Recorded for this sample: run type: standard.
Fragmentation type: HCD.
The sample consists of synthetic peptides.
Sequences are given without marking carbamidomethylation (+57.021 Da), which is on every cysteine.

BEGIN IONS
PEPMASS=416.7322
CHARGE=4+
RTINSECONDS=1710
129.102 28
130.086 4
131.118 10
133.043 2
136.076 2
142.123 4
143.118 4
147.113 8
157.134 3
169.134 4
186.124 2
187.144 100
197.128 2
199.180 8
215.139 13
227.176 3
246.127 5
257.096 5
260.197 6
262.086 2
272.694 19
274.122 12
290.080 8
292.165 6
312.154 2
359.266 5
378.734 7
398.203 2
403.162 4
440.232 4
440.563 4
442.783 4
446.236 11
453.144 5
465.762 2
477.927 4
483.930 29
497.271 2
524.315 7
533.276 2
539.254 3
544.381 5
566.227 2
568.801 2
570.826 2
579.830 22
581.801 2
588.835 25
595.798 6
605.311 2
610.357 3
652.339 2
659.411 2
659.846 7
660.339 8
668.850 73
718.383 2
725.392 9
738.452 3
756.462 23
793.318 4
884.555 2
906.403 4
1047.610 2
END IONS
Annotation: 147.113 y1 +K | 260.197 y2 +L | 359.266 y3 +V | 544.381 y5 +GK | 272.694 y5^2 | 659.411 y6 +D | 756.462 y7 +P | 378.734 y7^2 | 884.555 y8 +K | 442.783 y8^2 | 1047.610 y9 +Y | 524.315 y9^2 | 588.835 y10^2 +E | 668.850 y11^2 +C | 446.236 y11^3 | 725.392 y12^2 +L | 483.930 y12^3 | 215.139 b2 +TI | 129.102 y1-H2O | 130.086 y1-NH3 | 738.452 y7-H2O | 579.830 y10-H2O^2 | 659.846 y11-H2O^2 | 660.339 y11-NH3^2 | 197.128 b2-H2O | 187.144 a2 | 186.124 internal-GK | 199.180 internal-IL-CO | 227.176 internal-IL | 246.127 internal-LC-CO | 262.086 internal-CE-CO | 274.122 internal-LC | 290.080 internal-CE | 292.165 internal-YK | 398.203 internal-KPDG | 403.162 internal-LCE | 453.144 internal-CEY | 497.271 internal-PDGKV | 566.227 internal-LCEY | 610.357 internal-PDGKVL | 133.043 imm C(cam) | 136.076 imm Y
Assignment: TILCEYKPDGKVLK
Reliability: 99%
Modifications: only the fixed ones | Chemical formula: C75H126N18O22S | Calculated mass: 1662.9015 Da | Precursor mass error: -1.1 ppm | Matched intensity: 87% | Cleavages seen: 11 of 13 | Neutral mass: 1662.900 Da | Residues the ladder does not order: T1-I2, G10-K11